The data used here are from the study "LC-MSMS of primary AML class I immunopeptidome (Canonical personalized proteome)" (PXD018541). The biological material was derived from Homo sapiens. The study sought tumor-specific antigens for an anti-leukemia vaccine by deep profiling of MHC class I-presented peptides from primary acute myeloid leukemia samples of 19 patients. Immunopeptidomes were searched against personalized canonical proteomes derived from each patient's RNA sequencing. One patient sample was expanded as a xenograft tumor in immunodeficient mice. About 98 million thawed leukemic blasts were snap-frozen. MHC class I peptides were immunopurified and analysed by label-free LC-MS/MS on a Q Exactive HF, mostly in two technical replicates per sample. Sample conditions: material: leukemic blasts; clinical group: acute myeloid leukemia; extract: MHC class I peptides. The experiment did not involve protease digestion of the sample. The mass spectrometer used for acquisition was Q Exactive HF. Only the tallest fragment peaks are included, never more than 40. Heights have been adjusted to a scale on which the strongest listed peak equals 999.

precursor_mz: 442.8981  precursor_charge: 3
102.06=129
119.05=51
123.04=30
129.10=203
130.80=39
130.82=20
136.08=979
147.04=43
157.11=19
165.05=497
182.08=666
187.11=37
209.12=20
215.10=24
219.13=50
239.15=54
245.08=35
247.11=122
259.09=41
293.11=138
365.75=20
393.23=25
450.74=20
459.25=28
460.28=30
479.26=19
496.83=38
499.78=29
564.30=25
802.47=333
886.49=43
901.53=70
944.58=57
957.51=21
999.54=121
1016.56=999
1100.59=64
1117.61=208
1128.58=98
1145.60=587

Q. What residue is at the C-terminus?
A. Tyrosine (Y)

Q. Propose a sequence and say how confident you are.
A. RFRKVDVDEY
Reliability: very high

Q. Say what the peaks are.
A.
b8 1016.56
imm(Y) 136.08
y1 182.08
b9 1145.60
b6 802.47
a9 1117.61
y2-H2O 293.11
imm(E) 102.06
b8-NH3 999.54
b9-NH3 1128.58
b7 901.53
VD-CO internal 187.11
DE internal 245.08
b3 460.28
b8-H2O(2+) 499.78
b9-H2O(2+) 564.30
b6-NH3(2+) 393.23
VD internal 215.10

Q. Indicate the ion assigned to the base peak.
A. That's b8 at m/z 1016.56, in other words the first 8 residues (RFRKVDVD), charge 1+.